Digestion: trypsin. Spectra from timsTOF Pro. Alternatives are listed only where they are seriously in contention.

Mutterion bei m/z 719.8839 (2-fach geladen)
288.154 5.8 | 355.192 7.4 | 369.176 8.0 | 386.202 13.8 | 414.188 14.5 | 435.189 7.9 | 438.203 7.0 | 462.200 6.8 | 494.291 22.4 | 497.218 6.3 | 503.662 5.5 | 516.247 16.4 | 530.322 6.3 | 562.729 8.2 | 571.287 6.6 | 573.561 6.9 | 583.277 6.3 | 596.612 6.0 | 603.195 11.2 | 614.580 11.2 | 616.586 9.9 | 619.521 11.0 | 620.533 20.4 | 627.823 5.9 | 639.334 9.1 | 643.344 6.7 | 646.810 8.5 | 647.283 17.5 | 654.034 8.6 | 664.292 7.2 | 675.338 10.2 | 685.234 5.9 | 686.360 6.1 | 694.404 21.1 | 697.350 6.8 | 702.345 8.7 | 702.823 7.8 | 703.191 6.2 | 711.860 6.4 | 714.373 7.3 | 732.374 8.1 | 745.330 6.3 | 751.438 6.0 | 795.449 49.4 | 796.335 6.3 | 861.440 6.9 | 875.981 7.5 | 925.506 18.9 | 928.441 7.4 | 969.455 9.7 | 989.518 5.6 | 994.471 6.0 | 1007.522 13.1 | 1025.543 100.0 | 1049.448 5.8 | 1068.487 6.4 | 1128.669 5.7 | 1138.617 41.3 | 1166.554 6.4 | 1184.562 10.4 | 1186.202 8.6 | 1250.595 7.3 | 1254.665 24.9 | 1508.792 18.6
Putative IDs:
  ANDLTETSISLFK (90%)
PTMs: none | Molecular formula: C63H103N15O23 | Calculated mass: 1437.7351 Da | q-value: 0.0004 | Precursor neutral mass: 1437.753 Da | Stretches of unproven order: A1-D3, T5-E6, S8-I9, S10-K13
Fragment matches:
y4 494.29
y6 694.40
y7 795.45
y9 1025.54
y10 1138.62
b4 414.19
b7 745.33
y9-H2O 1007.52
y12-H2O(2+) 675.34
internal SIS 288.15